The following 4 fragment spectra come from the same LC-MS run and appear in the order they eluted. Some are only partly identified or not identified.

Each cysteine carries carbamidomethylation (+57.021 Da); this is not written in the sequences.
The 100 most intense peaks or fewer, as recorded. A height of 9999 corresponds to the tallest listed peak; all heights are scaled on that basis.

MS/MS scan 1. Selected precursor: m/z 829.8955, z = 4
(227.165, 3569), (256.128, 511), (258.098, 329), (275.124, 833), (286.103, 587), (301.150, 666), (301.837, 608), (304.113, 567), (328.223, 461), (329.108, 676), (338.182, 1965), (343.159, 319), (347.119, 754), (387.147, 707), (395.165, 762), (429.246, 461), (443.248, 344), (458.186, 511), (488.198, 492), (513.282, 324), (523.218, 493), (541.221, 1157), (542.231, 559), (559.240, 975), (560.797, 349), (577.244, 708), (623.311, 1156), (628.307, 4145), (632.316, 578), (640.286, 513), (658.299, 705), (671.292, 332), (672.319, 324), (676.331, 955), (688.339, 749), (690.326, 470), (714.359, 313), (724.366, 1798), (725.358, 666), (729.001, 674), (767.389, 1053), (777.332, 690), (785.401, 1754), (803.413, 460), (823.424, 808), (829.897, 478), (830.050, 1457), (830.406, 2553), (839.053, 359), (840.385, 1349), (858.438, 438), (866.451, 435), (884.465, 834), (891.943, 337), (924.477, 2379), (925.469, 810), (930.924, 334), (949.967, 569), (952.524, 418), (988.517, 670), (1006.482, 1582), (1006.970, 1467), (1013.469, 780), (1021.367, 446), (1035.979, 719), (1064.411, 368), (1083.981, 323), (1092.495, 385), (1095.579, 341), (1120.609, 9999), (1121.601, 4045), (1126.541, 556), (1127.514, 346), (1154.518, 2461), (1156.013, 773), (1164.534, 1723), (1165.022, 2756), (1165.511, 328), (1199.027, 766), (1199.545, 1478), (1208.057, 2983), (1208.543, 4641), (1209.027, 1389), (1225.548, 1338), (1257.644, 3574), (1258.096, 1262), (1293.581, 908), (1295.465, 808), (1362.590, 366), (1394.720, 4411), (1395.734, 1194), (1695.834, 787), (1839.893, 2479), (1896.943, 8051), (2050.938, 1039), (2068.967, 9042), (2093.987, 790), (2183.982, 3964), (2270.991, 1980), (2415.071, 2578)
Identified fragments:
- 275.12: int HH
- 286.10: int TDS-H2O
- 304.11: int TDS
- 328.22: b3
- 338.18: y2
- 443.25: b4
- 560.80: y10 2+
- 623.31: y5
- 690.33: y20 3+
- 714.36: b7-H2O
- 724.37: y6
- 785.40: b8-H2O
- 803.41: b8
- 823.42: y7
- 884.47: b9-H2O
- 891.94: y16 2+
- 924.48: y8
- 1006.48: y19 2+
- 1120.61: y10
- 1126.54: y22-H2O 2+
- 1199.03: y24-NH3 2+
- 1257.64: y11
- 1394.72: y12
- 1395.73: y12 isotope
- 1695.83: y15
- 1839.89: y17
- 1896.94: y18
- 2050.94: y20-H2O
- 2068.97: y20
Peptide matches:
#1 LLTDSTTAVSGSNGN(+0.98)GGSSVDHHPVTVTGVEYR selected as M+1: 0.85
Source protein: Fumarate reductase (SMACR_07424, A0A8S8ZMB7)

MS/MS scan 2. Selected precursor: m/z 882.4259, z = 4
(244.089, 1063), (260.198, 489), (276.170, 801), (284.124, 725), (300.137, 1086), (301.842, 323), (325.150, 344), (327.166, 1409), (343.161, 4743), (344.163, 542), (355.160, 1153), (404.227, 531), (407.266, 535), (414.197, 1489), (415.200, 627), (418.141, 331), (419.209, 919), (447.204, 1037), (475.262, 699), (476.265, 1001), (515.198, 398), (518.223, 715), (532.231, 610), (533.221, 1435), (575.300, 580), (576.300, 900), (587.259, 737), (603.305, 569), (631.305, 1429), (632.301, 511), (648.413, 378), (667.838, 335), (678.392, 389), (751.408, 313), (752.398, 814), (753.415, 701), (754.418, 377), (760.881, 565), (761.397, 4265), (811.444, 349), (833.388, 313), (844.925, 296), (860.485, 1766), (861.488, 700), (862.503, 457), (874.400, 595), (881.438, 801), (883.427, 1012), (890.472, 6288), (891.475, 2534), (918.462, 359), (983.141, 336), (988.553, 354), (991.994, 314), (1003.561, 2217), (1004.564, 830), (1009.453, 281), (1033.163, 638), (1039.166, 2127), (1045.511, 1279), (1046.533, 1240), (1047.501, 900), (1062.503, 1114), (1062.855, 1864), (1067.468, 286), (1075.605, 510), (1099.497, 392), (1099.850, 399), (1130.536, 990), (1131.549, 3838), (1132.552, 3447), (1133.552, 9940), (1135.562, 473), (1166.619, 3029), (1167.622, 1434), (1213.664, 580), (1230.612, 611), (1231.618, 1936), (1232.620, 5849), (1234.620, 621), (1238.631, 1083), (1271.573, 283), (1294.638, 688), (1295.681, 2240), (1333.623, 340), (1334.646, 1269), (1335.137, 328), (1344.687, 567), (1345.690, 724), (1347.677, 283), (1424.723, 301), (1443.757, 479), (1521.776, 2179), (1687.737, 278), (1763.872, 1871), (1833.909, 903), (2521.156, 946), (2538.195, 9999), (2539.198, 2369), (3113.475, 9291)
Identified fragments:
- 260.20: y2
- 325.15: b3-H2O
- 343.16: b3
- 344.16: b3 isotope
- 407.27: y3
- 414.20: b4
- 415.20: b4 isotope
- 648.41: y5
- 860.49: y7
- 861.49: y7 isotope
- 1075.61: y9
- 1833.91: y15
Peptide matches:
#1 DVQAPAMFKPSDEQFFEDETHSKPDIQFLK selected as M+2: 0.90
Source protein: Serine/threonine-protein phosphatase (SMACR_02648, A0A8S9A841)

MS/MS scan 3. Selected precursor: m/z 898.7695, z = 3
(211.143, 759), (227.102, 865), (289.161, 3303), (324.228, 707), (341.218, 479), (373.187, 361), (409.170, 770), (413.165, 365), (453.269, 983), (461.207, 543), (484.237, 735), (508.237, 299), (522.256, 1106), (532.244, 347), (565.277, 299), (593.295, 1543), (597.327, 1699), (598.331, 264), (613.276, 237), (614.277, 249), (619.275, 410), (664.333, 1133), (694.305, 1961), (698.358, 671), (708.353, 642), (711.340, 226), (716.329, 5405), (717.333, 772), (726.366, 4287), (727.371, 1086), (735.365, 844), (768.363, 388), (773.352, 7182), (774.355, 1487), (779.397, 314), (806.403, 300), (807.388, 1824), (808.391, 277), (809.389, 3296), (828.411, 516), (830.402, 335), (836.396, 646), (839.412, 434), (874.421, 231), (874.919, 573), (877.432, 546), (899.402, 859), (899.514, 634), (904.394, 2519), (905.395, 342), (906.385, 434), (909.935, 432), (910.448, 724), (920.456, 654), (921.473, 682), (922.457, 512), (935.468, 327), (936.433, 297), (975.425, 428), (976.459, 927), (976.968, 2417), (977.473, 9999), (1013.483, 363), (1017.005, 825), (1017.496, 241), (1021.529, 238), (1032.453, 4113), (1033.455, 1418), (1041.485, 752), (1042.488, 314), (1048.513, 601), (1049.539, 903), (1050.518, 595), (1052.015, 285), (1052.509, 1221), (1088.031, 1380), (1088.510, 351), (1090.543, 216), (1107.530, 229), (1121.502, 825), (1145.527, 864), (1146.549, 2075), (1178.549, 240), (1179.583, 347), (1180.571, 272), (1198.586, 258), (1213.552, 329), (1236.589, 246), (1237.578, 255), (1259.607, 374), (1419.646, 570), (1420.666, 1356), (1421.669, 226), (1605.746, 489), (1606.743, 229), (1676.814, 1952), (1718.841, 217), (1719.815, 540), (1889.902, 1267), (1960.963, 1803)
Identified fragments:
- 289.16: y2
- 324.23: int PLI
- 373.19: int LGAM
- 413.17: int PEGE
- 453.27: int EPLI
- 461.21: y4
- 484.24: b5
- 532.24: y5
- 597.33: b6
- 598.33: b6 isotope
- 619.28: y6
- 708.35: b7-H2O
- 716.33: y7
- 717.33: y7 isotope
- 726.37: b7
- 727.37: b7 isotope
- 773.35: y8
- 774.36: y8 isotope
- 807.39: y24 3+
- 839.41: b8
- 904.39: y9
- 905.40: y9 isotope
- 975.43: y10
- 1032.45: y11
- 1033.46: y11 isotope
- 1145.53: y12
- 1718.84: b17
Peptide matches:
#1 SGEPLIEP(+15.99)PSPEGEILGAMGPSAGDNR selected as M+1: 0.60
#2 SGEPLIEPPSP(+15.99)EGEILGAMGPSAGDNR selected as M+1: 0.20
#3 SGEPLIEPP(+15.99)SPEGEILGAMGPSAGDNR selected as M+1: 0.10
Too few site-determining ions to place the modification firmly.
Source protein: Uncharacterized protein (SMACR_06721, A0A8S8ZR59)

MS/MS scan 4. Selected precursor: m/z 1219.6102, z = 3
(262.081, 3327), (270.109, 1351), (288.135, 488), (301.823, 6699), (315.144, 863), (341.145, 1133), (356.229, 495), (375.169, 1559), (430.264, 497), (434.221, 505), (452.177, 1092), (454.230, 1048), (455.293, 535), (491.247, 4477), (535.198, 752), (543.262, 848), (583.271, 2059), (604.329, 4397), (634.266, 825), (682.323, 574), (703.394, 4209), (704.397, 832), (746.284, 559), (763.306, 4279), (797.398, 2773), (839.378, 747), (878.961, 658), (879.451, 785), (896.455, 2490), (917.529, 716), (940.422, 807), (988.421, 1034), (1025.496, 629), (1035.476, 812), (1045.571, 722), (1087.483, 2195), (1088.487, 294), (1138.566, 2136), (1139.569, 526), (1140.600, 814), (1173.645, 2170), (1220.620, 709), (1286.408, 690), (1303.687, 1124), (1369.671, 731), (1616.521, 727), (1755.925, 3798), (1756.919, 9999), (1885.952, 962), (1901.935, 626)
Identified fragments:
- 262.08: b2
- 270.11: int PGD
- 288.14: int TW
- 315.14: int WQ
- 341.15: int PGDA
- 356.23: int LGGK
- 375.17: b3
- 434.22: y4
- 454.23: int PGDAL
- 491.25: y5
- 535.20: b4
- 583.27: int PGDALE
- 604.33: y6
- 634.27: b5
- 703.39: y7
- 704.40: y7 isotope
- 746.28: b6-NH3
- 763.31: b6
- 917.53: y9
- 988.42: b9
- 1045.57: y10
- 1087.48: b10
- 1088.49: b10 isotope
- 1173.65: y12
- 1755.93: y18
- 1756.92: y18 isotope
Peptide matches:
#1 NM(+15.99)LCVEPGAVGTWQVLEPGDALEGAQTIVLGGKTE selected as M+1: 0.90
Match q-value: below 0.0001; Source protein: Glucose-6-phosphate 1-epimerase (SMACR_04833, A0A8S8ZRA4)

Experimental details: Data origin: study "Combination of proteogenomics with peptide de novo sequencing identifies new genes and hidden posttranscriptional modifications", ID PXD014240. Source species: Sordaria macrospora. Enzyme: trypsin.